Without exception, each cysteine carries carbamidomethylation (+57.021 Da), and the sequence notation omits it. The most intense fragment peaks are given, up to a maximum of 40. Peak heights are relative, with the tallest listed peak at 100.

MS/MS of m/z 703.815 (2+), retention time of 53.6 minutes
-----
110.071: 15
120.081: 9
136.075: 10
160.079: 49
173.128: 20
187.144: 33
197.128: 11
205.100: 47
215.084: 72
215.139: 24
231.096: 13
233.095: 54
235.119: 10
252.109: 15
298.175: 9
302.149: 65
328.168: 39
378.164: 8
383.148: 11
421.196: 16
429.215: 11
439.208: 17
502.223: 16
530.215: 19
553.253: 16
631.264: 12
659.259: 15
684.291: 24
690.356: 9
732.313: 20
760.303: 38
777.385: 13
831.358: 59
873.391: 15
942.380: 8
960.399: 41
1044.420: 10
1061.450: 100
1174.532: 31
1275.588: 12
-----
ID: MTITEFMNHPW
Match confidence: 0.99
Alternatives: n/a
Chemical formula: C64H91N15O17S2
Backbone bonds with an ion: 9 of 10
Species: Homo sapiens
Precursor neutral mass: 1405.615 Da
Peak identities: imm(H) at 110.071 | imm(F) at 120.081 | internal-TI-CO at 187.144 | internal-TI-H2O at 197.128 | b2-H2O at 215.084 | internal-TI at 215.139 | internal-TE at 231.096 | b2 at 233.095 | internal-HP at 235.119 | internal-NH at 252.109 | y2 at 302.149 | b3-H2O at 328.168 | internal-TEF at 378.164 | internal-MNH at 383.148 | y3-H2O at 421.196 | b4-H2O at 429.215 | y3 at 439.208 | internal-FMNH at 530.215 | y4 at 553.253 | y5 at 684.291 | y6 at 831.358 | y7 at 960.399 | y8-NH3 at 1044.420 | y8 at 1061.450 | y9 at 1174.532 | y10 at 1275.588

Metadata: The origin of the sample is Homo sapiens. Fragmented by HCD.